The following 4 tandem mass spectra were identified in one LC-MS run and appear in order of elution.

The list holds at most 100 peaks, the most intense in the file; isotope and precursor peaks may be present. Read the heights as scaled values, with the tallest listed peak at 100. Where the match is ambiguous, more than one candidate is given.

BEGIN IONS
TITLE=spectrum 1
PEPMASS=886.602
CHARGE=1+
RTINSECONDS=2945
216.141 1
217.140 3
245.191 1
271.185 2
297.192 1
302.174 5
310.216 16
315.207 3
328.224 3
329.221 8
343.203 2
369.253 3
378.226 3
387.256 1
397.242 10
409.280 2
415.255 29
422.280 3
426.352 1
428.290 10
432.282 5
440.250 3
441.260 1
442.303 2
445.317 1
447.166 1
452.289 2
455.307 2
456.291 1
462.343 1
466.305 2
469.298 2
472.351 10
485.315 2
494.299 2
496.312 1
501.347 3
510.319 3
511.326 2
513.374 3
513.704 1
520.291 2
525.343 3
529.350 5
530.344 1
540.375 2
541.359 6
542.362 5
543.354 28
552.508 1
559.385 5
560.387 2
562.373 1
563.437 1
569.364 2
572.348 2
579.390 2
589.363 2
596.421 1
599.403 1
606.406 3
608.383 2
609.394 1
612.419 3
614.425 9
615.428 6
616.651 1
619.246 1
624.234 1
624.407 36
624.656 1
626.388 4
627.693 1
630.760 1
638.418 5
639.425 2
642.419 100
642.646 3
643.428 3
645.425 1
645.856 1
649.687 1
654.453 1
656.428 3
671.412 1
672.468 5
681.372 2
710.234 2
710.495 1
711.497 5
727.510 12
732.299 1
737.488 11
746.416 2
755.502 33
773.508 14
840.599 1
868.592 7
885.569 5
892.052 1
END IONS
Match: LTISKVLL (firm)
Intensity explained: 69%
Precursor neutral mass: 885.595 Da
Assignments: b6+ 642.42, b6-H2O+ 624.41, b7+ 755.50, b4+ 415.26, b5+ 543.35, y7+ 773.51, a7+ 727.51, b7-H2O+ 737.49, b4-H2O+ 397.24, internal ISKV 428.29, y4+ 472.35, a6+ 614.43, internal ISK 329.22, precursor-H2O+ 868.59, a6+ isotope 615.43, y5+ 559.39, internal TIS 302.17, y6+ 672.47, internal SKV 315.21, b3+ 328.22, b6+ isotope 643.43, b5-H2O+ 525.34, y5+ isotope 560.39, internal SKV-H2O 297.19, y2+ 245.19, y6-H2O+ 654.45, a4+ 387.26

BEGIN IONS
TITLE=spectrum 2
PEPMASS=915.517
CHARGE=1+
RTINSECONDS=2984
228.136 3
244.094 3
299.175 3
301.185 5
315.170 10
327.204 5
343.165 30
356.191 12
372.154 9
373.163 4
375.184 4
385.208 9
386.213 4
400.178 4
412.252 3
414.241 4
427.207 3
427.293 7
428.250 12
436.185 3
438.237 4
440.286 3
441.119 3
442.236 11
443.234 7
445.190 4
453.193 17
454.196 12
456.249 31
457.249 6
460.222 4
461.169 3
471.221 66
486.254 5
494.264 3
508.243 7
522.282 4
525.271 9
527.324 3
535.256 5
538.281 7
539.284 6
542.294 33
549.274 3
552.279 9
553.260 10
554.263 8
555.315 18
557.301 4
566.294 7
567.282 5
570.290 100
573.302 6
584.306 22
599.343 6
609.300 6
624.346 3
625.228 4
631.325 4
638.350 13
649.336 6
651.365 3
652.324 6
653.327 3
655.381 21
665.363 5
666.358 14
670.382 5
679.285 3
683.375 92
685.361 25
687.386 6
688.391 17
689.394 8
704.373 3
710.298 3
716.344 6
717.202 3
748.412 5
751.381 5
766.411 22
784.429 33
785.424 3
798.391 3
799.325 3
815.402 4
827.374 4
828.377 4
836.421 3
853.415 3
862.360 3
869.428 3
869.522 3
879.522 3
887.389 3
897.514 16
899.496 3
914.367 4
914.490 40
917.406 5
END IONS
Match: VQAGDVITI (good)
Intensity explained: 54%
Precursor neutral mass: 914.510 Da
Assignments: b6+ 570.29, b7+ 683.38, b5+ 471.22, a6+ 542.29, b8+ 784.43, internal AGDV 343.17, b8-H2O+ 766.41, a7+ 655.38, y7+ 688.39, precursor-H2O+ 897.51, b7-NH3+ 666.36, b4+ 356.19, b6-NH3+ 553.26, b6-H2O+ 552.28, internal QAGD 372.15, internal GDVI 385.21, y7+ isotope 689.39, y4-H2O+ 427.29, a5+ 443.23, y6-H2O+ 599.34, y7-H2O+ 670.38, b7-H2O+ 665.36, internal QAGD isotope 373.16, internal GDVI isotope 386.21, b8+ isotope 785.42, b3+ 299.18, b2+ 228.14, internal AGD 244.09

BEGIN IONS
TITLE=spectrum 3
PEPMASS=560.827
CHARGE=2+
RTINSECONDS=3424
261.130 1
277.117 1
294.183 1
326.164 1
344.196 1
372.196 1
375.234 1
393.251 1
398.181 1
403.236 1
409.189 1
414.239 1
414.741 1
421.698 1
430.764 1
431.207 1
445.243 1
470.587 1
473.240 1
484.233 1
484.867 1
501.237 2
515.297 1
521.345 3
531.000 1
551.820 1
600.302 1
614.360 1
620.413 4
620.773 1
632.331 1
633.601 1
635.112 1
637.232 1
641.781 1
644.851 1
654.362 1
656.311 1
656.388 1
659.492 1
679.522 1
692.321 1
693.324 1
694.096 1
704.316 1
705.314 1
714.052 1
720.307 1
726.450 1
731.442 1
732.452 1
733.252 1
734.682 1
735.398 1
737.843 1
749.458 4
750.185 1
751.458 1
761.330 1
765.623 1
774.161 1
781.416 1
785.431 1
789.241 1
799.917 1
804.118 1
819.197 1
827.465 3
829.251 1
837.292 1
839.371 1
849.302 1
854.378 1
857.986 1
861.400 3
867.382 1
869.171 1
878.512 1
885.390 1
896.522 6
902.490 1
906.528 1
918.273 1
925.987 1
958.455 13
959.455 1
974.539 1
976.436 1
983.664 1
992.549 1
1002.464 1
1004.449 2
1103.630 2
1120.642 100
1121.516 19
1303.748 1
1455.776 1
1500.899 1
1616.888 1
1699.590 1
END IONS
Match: [Gln->pyro-Glu]-QLFEVKVFK (good)
Intensity explained: 67%
Precursor neutral mass: 1119.639 Da
Assignments: precursor+ 1120.64, y7+ 896.52, y5+ 620.41, y6+ 749.46, y4+ 521.35, b7+ 827.47, b4+ 501.24, b8+ 974.54, b3+ 372.20, y3+ 393.25, b5+ 600.30, a3+ 344.20, y2+ 294.18, precursor-H2O++ 551.82, a4+ 473.24, y6++ 375.23, y6-H2O+ 731.44, y7-H2O+ 878.51, b7++ 414.24

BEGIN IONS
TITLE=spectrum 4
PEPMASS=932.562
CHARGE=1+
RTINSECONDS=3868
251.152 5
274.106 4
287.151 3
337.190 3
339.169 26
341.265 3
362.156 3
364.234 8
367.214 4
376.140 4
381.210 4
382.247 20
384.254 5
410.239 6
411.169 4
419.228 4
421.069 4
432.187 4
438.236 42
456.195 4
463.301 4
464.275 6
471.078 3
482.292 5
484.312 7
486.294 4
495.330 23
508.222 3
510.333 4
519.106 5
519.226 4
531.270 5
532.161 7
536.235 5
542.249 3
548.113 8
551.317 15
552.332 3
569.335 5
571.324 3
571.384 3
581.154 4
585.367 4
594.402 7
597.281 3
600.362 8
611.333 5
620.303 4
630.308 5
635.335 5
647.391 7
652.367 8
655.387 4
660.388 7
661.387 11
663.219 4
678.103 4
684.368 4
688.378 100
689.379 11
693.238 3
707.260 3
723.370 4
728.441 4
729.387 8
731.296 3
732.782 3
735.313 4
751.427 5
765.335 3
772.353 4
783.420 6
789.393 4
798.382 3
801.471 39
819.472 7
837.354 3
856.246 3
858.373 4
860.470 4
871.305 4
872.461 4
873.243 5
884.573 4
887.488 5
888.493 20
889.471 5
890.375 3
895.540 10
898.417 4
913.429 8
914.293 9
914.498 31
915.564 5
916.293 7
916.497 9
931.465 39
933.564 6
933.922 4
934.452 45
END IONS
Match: [Gln->pyro-Glu]-QQVVIHLI (firm)
Intensity explained: 37%
Precursor neutral mass: 931.555 Da
Assignments: b6+ 688.38, b4+ 438.24, b7+ 801.47, b3+ 339.17, y4+ 495.33, y3+ 382.25, b5+ 551.32, b6+ isotope 689.38, y3-H2O+ 364.23, a6+ 660.39, y5+ 594.40, a4+ 410.24, internal VIHL 463.30

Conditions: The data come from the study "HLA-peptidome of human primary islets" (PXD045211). In terms of species, the sample is from Homo sapiens. Recorded for this sample: material: pancreatic islets; clinical group: non-diabetic donor; treatment: none (untreated); extract: HLA class I-bound peptides (W6/32 immunoprecipitation). No protease was added before measurement. The measurements were made on timsTOF SCP.